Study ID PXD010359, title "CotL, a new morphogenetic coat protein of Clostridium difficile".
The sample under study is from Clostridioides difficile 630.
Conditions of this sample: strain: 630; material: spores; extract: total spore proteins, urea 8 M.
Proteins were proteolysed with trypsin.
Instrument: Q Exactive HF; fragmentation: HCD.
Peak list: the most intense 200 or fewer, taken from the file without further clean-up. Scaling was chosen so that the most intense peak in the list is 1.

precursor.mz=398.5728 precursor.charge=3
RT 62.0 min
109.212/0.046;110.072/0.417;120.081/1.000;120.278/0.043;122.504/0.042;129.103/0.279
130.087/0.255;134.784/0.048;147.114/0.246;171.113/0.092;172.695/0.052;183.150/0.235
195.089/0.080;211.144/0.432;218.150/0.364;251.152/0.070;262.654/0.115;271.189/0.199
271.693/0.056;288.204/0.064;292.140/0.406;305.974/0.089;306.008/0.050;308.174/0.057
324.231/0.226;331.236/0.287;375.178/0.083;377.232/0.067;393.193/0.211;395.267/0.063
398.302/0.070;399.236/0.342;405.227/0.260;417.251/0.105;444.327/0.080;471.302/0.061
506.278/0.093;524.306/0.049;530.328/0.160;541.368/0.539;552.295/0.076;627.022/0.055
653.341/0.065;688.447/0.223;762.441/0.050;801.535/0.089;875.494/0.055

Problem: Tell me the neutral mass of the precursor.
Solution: Computed: 1192.697 Da. Method: (m/z − 1.00728) × 3.

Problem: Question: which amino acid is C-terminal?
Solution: K, lysine.

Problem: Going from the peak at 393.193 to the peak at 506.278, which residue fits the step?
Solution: The gap comes to 113.085. The residue that fits is leucine or isoleucine (L/I), residue mass 113.084.

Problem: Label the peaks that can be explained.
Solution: Imm-H at 110.07, Imm-F at 120.08, y1-18 at 129.10, y1-17 at 130.09, y1 at 147.11, a2 at 171.11, int. PL-28 at 183.15, int. GH at 195.09, int. PL at 211.14, y2 at 218.15, int. HI at 251.15, y5^2+ at 271.19, y5^2+ 13C at 271.69, int. PGH at 292.14, int. GHI at 308.17, int. PLI at 324.23, y3 at 331.24, b4-18 at 375.18, b4 at 393.19, int. PLIA at 395.27, int. PGHI at 405.23, y4 at 444.33, int. IFPL at 471.30, b5 at 506.28, b10^2+ at 524.31, y5 at 541.37, int. PGHIF at 552.30, b6 at 653.34, y6 at 688.45, y7 at 801.54

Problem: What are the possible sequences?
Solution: TPGHIFPLIAK
Confidence: secure
Lower-ranked matches: none in contention

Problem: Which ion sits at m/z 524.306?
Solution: m/z 524.306 corresponds to b10^2+, i.e. the first 10 residues (TPGHIFPLIA), charge 2+.

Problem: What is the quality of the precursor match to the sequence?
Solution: Since the calculated m/z is 398.5729, the error works out to -0.2 ppm.

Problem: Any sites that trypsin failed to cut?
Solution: No, none.